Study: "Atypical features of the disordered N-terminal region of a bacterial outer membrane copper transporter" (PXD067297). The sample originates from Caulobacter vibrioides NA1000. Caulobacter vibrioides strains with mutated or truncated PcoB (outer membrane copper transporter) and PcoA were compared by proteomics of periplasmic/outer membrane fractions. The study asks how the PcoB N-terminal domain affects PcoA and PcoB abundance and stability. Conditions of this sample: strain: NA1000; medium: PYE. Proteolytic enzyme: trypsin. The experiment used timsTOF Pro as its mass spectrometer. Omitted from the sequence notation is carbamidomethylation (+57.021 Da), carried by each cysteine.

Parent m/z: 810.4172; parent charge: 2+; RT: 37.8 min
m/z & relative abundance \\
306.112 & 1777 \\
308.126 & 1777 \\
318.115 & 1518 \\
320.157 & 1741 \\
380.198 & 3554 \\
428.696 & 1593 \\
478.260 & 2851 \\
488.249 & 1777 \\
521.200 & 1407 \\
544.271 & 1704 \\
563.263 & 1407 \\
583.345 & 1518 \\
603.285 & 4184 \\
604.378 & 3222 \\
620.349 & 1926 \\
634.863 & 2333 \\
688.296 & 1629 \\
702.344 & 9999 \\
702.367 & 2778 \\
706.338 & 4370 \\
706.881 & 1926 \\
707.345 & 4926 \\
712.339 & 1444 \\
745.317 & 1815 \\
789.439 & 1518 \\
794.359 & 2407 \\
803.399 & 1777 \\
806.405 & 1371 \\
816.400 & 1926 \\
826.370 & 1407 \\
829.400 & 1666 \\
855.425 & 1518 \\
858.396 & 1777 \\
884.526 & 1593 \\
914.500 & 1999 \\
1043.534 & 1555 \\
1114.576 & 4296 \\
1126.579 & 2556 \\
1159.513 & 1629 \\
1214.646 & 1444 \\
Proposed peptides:
1. VSGYVAEVLVADNQR (prob. 0.80)
2. something else (prob. 0.20)
Observed mass: 1618.820 Da
Assignments: 320.157 = int. GYV; 488.249 = b5-H2O; 603.285 = y5; 702.344 = y6; 706.338 = b7; 914.500 = y8; 1043.534 = y9; 1114.576 = y10